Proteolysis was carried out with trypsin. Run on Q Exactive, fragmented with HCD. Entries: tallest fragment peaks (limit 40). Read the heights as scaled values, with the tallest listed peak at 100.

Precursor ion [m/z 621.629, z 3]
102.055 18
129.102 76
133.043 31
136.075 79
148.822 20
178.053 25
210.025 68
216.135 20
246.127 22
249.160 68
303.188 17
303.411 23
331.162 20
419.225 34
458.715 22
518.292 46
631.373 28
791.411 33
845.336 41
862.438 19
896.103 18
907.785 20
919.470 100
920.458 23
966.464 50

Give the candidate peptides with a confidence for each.
1. SKDPEC[+57.0215]QVGAC[+57.0215]IVNSAK | 99%

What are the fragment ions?
mz,ion
919.470,y9
129.102,y1-H2O
518.292,y5
845.336,b7
419.225,y4
791.411,y7
133.043,immonium C(cam)
631.373,y6
331.162,b3
216.135,b2
862.438,y8
102.055,immonium E

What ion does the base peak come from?
The ion at m/z 919.470 is y9, corresponding to the last 9 residues (GACIVNSAK), charge 1+.